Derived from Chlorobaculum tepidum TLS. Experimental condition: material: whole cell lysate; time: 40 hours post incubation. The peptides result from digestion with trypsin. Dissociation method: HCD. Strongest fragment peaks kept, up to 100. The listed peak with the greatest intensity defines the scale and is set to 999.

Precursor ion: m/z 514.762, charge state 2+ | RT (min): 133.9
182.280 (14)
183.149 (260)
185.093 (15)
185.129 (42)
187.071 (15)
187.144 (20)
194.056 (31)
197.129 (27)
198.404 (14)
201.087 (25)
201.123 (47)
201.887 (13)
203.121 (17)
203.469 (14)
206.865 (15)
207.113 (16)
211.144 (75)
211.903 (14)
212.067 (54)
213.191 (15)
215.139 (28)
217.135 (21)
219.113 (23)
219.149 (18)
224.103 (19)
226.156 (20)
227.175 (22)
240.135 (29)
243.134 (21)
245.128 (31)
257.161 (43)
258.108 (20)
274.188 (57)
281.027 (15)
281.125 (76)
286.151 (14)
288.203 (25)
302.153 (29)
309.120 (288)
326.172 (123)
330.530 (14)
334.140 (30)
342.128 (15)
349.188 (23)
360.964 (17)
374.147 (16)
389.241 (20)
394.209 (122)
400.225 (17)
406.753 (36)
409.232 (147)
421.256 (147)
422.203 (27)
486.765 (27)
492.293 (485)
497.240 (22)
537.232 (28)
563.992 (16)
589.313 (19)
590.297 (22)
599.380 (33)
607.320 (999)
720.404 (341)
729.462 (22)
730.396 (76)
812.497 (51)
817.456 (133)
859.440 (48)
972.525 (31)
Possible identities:
1. GN[Ammonia-loss]GPLDAFVR - 70%
Neutral mass: 1027.509 Da
Peak identities: {"y(2)": 274.188, "y(3)": 421.256, "y(4)": 492.293, "y(5)": 607.320, "y(6)": 720.404, "y(7)": 817.456, "y(7)^2": 409.232, "b(3)": 212.067, "b(4)": 309.120, "b(5)": 422.203, "b(6)": 537.232, "y(2)-NH3": 257.161, "y(5)-H2O": 589.313, "y(5)-NH3": 590.297, "y(7)-H2O^2": 400.225, "b(3)-H2O": 194.056, "a(4)": 281.125, "a(5)": 394.209, "int PL-CO": 183.149, "int DA": 187.071, "int PL": 211.144, "int AF": 219.113, "int PLD": 326.172, "int DAF": 334.140}